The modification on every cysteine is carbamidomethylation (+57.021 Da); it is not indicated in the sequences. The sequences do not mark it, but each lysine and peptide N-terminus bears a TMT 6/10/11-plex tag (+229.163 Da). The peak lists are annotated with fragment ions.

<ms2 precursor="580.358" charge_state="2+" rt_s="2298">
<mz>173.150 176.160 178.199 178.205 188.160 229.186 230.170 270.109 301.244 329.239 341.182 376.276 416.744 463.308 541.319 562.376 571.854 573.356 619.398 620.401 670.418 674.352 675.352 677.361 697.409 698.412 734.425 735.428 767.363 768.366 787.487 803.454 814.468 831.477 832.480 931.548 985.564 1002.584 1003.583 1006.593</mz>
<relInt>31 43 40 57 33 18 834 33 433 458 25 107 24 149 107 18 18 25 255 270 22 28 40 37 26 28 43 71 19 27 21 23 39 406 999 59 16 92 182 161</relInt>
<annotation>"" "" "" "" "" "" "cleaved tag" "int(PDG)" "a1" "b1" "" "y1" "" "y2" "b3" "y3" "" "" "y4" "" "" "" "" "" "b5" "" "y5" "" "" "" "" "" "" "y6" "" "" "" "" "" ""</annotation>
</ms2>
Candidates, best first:
1. VPDGVSK (confident, 99%)
Matched intensity: 54% | Cleavages seen: 6 of 6 | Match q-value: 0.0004 | Species: Mus musculus | Measured neutral mass: 1158.701 Da | Residues the ladder does not order: none

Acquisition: Taxonomy: Mus musculus. Sample details: run type: fraction series; material: liver; genotype: Hlcs floxed; time: 24 h fasted; tmt mix: eGFP-injected control and iCre-injected Hlcs liver knockout; fraction: 3. Protein cleavage by trypsin. These are HCD spectra acquired on Orbitrap Fusion Lumos.